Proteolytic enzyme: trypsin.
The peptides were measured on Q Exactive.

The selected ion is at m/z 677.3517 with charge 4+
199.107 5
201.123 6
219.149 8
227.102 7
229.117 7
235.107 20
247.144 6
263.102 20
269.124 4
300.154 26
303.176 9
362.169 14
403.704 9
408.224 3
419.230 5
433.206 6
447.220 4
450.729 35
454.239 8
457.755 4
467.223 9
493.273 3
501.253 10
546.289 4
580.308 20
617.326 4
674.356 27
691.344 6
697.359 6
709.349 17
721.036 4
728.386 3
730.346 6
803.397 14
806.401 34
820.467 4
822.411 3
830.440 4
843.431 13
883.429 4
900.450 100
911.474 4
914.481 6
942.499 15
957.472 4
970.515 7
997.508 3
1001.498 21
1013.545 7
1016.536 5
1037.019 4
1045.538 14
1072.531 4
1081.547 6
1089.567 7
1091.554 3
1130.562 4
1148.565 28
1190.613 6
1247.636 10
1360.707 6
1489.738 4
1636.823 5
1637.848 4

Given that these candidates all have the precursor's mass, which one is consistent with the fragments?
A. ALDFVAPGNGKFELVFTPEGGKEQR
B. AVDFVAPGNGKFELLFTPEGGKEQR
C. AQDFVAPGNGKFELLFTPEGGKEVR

A - ALDFVAPGNGKFELVFTPEGGKEQR.

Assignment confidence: high
Fragment matches: 900.450 = y8 | 450.729 = y8^2 | 1148.565 = y10 | 674.356 = y6 | 300.154 = b3 | 1001.498 = y9 | 263.102 = int. DF | 235.107 = int. DF-28 | 362.169 = int. DFV | 803.397 = y7 | 1045.538 = b20^2 | 501.253 = y9^2 | 1247.636 = y11 | 303.176 = y2 | 454.239 = y12^3 | 219.149 = int. FV-28 | 227.102 = int. PE | 229.117 = int. LD | 697.359 = y19^3 | 1360.707 = y12 | 433.206 = int. DFVA | 201.123 = int. LD-28 | 247.144 = int. FV | 199.107 = int. TP | 1636.823 = y14 | 419.230 = a4 | 883.429 = y8-17 | 617.326 = b6 | 1072.531 = y20-17^2 | 1130.562 = y10-18 | 447.220 = b4 | 721.036 = y20^3 | 546.289 = b5 | 1037.019 = b20-17^2 | 911.474 = y16^2 | 269.124 = int. PGN